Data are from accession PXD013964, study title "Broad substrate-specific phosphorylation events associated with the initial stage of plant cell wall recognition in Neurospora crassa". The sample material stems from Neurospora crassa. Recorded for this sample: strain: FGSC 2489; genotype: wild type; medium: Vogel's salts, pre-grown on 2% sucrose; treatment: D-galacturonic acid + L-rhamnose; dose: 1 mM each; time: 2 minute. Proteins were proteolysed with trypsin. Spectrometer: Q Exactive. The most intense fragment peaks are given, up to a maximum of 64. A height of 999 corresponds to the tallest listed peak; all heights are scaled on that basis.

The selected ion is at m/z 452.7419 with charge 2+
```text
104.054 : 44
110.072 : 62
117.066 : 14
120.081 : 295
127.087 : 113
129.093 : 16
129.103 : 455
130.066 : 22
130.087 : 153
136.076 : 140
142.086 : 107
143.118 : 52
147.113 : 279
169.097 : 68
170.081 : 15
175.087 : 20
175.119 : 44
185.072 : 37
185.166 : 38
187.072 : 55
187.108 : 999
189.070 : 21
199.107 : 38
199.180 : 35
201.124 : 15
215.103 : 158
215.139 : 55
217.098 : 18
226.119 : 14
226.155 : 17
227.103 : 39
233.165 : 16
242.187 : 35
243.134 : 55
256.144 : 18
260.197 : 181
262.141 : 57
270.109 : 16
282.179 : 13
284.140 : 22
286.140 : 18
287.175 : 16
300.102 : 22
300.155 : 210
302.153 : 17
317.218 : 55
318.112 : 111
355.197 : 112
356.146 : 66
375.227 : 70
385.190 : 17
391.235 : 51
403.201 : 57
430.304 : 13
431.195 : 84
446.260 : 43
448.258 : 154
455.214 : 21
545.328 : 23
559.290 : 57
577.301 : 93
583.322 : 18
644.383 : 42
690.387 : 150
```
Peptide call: DVLEGMIK
Confidence: confident
Molecular formula: C39H69N9O13S
Calculated monoisotopic mass: 903.4736 Da
Precursor error: -4.8 ppm
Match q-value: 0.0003
Protein match: 2-methylcitrate dehydratase (NCU00680, Q7SHX3)
Position in protein: 215-222
Order not fixed by the main ion series: D1-V2
Assigned peaks:
immonium M	104.054
y1-H2O	129.103
y1-NH3	130.087
y1	147.113
internal EG	187.072
a2	187.108
internal GM	189.070
b2	215.103
internal LE-CO	215.139
y2-H2O	242.187
internal LE	243.134
y2	260.197
internal EGM-H2O	300.102
internal LEG	300.155
internal GMI	302.153
internal EGM	318.112
y3	391.235
internal LEGM	431.195
y4	448.258
y5-H2O	559.290
y5	577.301
y6	690.387